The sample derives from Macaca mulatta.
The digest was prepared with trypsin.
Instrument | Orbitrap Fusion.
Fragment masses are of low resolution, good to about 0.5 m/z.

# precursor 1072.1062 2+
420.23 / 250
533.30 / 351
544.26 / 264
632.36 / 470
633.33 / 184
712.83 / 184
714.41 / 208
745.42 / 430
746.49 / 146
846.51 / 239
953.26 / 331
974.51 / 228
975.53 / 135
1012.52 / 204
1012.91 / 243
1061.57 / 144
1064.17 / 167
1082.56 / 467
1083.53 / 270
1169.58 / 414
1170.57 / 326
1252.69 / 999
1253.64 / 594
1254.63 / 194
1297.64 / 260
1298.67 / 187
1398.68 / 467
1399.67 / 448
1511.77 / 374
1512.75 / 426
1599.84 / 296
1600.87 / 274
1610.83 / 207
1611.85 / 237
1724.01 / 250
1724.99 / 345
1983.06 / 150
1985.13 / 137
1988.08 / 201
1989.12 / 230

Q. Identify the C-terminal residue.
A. That is arginine (R).

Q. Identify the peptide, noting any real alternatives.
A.
  [+304.2071]-DIVLTQSPASLAVSPGQR, probability 0.99

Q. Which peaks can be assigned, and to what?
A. y5 (544.26); y7 +AV (714.41); y11 (1082.56); y12 +S (1169.58); y13 +Q (1297.64); y14 +T (1398.68); y15 +L (1511.77); y16 +V (1610.83); y17 +I (1724.01); b1 +[+304.2071]-D (420.23); b2 +I (533.30); b3 +V (632.36); b4 +L (745.42); b5 +T (846.51); b6 +Q (974.51); b7 +S (1061.57); b13 (1599.84); b3 iso1 (633.33); b4 iso1 (746.49); b6 iso1 (975.53); y11 iso1 (1083.53); y12 iso1 (1170.57); y14 iso1 (1399.67); y15 iso1 (1512.75); b13 iso1 (1600.87); y16 iso1 (1611.85)